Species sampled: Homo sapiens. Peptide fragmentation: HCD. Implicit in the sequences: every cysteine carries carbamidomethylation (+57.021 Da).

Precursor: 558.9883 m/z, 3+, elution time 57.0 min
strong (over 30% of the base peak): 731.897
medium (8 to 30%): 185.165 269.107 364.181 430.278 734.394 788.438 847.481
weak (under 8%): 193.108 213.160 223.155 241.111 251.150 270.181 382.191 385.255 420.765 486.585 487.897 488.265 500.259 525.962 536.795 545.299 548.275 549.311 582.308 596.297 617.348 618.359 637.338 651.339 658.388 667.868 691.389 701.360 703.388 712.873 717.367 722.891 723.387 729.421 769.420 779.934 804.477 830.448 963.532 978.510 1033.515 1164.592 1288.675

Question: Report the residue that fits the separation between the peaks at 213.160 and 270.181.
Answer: Spacing 57.021 -> glycine (G), residue mass 57.021.

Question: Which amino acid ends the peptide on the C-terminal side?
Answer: Residue: arginine (R).

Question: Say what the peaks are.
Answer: y14 2+ 731.897; y15 2+ 788.438; a2 185.165; y4 430.278; y12 2+ 667.868; y15 3+ 525.962; y13 2+ 703.388; b2 213.160; y14-NH3 2+ 723.387; y9 963.532; y14-H2O 2+ 722.891; y11 2+ 617.348; y6 658.388; y14 3+ 488.265; b3 270.181; y7 729.421; y5 545.299; y15-NH3 2+ 779.934

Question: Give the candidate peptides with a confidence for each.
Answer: VLGATNRPHALDAALR
Confidence: secure, 99%